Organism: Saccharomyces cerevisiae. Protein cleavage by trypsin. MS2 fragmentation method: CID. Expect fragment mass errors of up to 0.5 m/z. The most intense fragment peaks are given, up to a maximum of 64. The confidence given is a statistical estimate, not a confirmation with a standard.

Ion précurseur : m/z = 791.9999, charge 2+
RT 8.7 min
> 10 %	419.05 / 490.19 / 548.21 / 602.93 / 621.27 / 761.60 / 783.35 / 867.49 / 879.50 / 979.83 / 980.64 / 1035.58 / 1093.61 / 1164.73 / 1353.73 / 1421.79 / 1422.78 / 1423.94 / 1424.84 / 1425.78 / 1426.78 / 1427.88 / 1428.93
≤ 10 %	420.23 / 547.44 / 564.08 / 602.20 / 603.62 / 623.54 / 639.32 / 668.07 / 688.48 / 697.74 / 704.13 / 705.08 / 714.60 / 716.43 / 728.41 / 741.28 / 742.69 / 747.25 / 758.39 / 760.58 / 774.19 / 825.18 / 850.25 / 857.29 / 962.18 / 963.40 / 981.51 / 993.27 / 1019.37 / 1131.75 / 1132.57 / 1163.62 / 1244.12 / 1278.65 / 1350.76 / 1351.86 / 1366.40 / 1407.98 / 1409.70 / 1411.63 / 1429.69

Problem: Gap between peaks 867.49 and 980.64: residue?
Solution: Delta = 113.15; match: leucine or isoleucine (L/I) (residue mass 113.08).

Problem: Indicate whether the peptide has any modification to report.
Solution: Yes. The peptide carries the following: an iTRAQ 8-plex tag on the N-terminus and an iTRAQ 8-plex tag on K8.

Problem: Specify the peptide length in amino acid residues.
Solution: Length: 8 residues.

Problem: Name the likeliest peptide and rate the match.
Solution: [iTRAQ8plex]-NAILYRPK[iTRAQ8plex]
Probability correct: 99%
Competing matches: none found

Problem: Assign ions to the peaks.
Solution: b1 (419.05); b1 13C (420.23); b2 (490.19); y6(2+) (547.44); y2 (548.21); b4 (716.43); y4 (867.49); b5 (879.50); y5 (980.64); y5 13C (981.51); b6 (1035.58); y6 (1093.61); y7 (1164.73)

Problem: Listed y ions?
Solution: y2, y4, y5, y6 and y7.

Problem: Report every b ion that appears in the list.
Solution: b1, b2, b4, b5 and b6.

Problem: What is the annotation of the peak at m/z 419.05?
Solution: The peak at m/z 419.05 belongs to b1, i.e. the first residue (N), charge 1+.